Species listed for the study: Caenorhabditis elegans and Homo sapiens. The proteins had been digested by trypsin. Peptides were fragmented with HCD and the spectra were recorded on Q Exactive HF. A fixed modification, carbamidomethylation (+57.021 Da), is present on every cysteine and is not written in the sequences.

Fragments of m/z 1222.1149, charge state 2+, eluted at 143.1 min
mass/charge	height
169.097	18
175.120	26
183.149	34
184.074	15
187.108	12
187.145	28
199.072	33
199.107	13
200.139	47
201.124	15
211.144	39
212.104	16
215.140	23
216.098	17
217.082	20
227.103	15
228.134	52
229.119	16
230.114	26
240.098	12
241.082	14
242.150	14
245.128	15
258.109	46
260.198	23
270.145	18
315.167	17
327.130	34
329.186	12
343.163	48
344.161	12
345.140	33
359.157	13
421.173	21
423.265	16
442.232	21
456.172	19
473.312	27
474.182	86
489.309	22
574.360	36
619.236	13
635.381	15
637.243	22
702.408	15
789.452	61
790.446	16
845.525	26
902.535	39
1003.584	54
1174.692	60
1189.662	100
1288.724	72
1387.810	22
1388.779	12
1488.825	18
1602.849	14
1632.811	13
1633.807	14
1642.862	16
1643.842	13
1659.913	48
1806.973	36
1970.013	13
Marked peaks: 260.198 y2 | 473.312 y5 | 574.360 y6 | 702.408 y7 | 789.452 y8 | 902.535 y9 | 1003.584 y10 | 1189.662 y11 | 1288.724 y12 | 1387.810 y13 | 1488.825 y14 | 1659.913 y16 | 1806.973 y17 | 1970.013 y18 | 217.082 b2 | 345.140 b3 | 474.182 b4 | 637.243 b5 | 1642.862 y16-NH3 | 199.072 b2-H2O | 327.130 b3-H2O | 456.172 b4-H2O | 619.236 b5-H2O | 187.145 internal TL-CO | 201.124 internal TV | 212.104 internal TQ-H2O | 215.140 internal TL | 216.098 internal NT | 230.114 internal TQ | 240.098 internal QE-H2O | 258.109 internal QE | 315.167 internal NTV | 359.157 internal TQE | 421.173 internal QEY
Proposed sequence: DTQEYFGNTVVWTLSQTGGVLK 99%
Molecular formula: C110H167N27O36
Calculated mass: 2442.2067 Da
Matched intensity: 62%
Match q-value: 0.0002
Neutral mass: 2442.215 Da
Order not shown by the fragments: D1-T2, G7-N8, G18-V20, L21-K22